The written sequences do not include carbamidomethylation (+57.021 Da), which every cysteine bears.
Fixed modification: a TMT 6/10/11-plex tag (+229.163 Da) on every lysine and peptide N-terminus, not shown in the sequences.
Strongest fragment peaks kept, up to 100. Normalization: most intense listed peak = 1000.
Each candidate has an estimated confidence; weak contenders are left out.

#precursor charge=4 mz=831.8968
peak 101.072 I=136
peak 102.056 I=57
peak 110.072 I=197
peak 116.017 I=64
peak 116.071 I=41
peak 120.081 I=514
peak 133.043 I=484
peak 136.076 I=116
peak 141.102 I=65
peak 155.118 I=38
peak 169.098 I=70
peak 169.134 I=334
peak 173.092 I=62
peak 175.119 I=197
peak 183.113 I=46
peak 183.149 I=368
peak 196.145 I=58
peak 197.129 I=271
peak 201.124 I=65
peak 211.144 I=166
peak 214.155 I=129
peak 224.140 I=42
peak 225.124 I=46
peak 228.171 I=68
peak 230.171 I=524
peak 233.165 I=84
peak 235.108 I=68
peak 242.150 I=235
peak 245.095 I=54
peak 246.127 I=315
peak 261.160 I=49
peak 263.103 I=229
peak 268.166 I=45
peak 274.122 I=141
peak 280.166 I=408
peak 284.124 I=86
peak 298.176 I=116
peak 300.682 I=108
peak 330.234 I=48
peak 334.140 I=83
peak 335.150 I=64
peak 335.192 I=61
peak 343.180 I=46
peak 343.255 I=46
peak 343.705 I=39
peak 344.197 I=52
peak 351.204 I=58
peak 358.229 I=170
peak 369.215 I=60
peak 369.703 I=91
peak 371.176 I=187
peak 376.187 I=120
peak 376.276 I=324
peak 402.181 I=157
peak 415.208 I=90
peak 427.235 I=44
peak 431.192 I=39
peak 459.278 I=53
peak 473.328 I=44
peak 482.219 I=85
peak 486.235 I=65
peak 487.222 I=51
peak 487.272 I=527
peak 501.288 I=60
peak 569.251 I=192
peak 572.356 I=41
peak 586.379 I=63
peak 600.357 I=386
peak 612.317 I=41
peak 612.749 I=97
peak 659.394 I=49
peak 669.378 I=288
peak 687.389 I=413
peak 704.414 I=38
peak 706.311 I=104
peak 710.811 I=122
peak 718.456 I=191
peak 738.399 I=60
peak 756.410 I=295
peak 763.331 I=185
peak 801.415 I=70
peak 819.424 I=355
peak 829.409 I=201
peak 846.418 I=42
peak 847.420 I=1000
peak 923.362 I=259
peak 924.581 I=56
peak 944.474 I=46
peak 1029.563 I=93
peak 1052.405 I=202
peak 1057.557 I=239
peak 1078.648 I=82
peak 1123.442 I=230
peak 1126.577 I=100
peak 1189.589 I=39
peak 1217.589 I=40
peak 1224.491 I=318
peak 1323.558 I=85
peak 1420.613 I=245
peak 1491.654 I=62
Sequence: QELSCPLCLQLFDAPVTAECGHSFCR (99%)
Mods: only the fixed ones | Chemical formula: C139[13C]4H223N38[15N]O44S4 | Cleavages seen: 21 of 25 | From protein: Tripartite motif-containing protein 72 (Trim72, Q1XH17) | Location: 10-35 | Species: Mus musculus | Measured neutral mass: 3323.558 Da
Marked peaks: 101.072: imm Q; 102.056: imm E; 110.072: imm H; 120.081: imm F; 133.043: imm C(cam); 141.102: int. AP-CO; 169.098: int. AP; 169.134: int. PV-CO; 173.092: int. TA; 175.119: y1; 183.113: int. LS-H2O; 183.149: int. PL-CO; 197.129: int. PV; 201.124: int. LS; 211.144: int. PL; 214.155: int. LQ-CO; 230.171: tag ion; 233.165: int. LF-CO; 235.108: int. SF; 242.150: int. LQ; 246.127: int. LC-CO; 261.160: int. LF; 263.103: int. FD; 268.166: int. APV; 274.122: int. LC; 280.166: int. PVT-H2O; 284.124: int. DAP; 298.176: int. PVT; 330.234: a1; 334.140: int. FDA; 335.150: y2; 358.229: b1; 369.215: int. APVT; 371.176: int. CPL; 376.187: int. LFD; 402.181: int. CLQ; 431.192: int. FDAP; 459.278: a2; 482.219: y3; 487.272: b2; 569.251: y4; 572.356: a3; 600.357: b3; 612.317: int. PLCLQ; 612.749: y10²⁺; 659.394: a4; 669.378: b4-H2O; 687.389: b4; 706.311: y5; 710.811: y12²⁺; 763.331: y6; 819.424: a5; 829.409: b5-H2O; 847.420: b5; 923.362: y7; 944.474: b6; 1029.563: a7; 1052.405: y8; 1057.557: b7; 1123.442: y9; 1189.589: a8; 1217.589: b8; 1224.491: y10; 1323.558: y11; 1420.613: y12; 1491.654: y13

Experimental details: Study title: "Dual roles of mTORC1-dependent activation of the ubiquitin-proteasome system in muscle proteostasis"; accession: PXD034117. Taxonomy: Mus musculus. Sample conditions: material: skeletal muscle. Protease for the digest: trypsin. Recorded on Q Exactive HF.